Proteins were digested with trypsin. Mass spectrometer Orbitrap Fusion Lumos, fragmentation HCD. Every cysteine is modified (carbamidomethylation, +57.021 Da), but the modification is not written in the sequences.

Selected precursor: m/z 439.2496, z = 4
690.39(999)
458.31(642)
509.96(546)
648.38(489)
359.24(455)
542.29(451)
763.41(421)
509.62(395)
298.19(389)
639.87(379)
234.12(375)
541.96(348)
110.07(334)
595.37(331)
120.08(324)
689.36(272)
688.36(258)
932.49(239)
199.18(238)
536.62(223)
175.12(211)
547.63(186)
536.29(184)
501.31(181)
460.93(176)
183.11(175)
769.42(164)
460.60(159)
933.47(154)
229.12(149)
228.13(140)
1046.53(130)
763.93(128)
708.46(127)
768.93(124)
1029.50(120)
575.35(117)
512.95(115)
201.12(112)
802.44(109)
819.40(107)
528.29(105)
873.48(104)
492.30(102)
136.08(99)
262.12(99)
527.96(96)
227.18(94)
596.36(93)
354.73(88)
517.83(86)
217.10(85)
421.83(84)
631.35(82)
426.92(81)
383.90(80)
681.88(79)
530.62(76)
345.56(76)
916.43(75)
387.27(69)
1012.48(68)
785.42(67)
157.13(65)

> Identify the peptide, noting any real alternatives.
INFTEDRAVLHVALR
Confidence in the match: 99%

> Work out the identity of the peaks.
{"110.07": "H immonium", "120.08": "F immonium", "175.12": "y1", "228.13": "b2", "234.12": "internal NF-CO", "262.12": "internal NF", "298.19": "y5^2", "345.56": "y9^3", "354.73": "y6^2", "359.24": "y3", "383.90": "y10^3", "426.92": "y11^3", "458.31": "y4", "460.60": "y12^3", "460.93": "y12^3 isotope", "509.62": "y13^3", "509.96": "y13^3 isotope", "517.83": "y9^2", "547.63": "y14^3", "575.35": "y10^2", "595.37": "y5", "631.35": "y11-NH3^2", "639.87": "y11^2", "681.88": "y12-NH3^2", "690.39": "y12^2", "708.46": "y6", "763.93": "y13^2", "1029.50": "b9-NH3", "1046.53": "b9"}